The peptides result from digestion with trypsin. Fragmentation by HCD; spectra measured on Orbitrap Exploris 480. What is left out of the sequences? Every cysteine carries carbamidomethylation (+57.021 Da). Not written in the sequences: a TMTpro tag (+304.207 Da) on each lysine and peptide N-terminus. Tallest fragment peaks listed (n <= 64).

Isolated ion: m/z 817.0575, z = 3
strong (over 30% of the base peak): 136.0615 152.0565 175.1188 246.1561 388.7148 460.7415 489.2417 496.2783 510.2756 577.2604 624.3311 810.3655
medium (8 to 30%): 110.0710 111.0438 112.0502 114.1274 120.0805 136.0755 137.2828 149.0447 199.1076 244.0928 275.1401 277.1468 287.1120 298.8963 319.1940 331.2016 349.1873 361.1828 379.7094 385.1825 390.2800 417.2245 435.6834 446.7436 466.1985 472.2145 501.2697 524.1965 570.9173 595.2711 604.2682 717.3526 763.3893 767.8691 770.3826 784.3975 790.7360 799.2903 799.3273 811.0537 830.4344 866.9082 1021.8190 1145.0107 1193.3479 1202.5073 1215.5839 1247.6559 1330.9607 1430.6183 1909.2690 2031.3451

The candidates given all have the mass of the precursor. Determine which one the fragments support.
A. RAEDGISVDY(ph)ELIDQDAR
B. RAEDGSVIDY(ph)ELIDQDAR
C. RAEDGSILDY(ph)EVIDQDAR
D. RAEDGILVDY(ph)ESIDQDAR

Select B (RAEDGSVIDY(ph)ELIDQDAR).

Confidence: high, 99%
Peak labels:
b9++ 624.3311
y2 246.1561
b11++ 810.3655
b4++ 388.7148
b7++ 510.2756
y1 175.1188
y4 489.2417
b6++ 460.7415
imm(Y) 136.0755
y6 717.3526
y5 604.2682
b3++ 331.2016
b4-H2O++ 379.7094
p-H2O+++ 811.0537
y9 1202.5073
b7-H2O++ 501.2697
p-H3PO4+++ 784.3975
y4-NH3 472.2145
y11 1430.6183
y7 830.4344
b5++ 417.2245
b12++ 866.9082
y3 361.1828
int DQ 244.0928
b9 1247.6559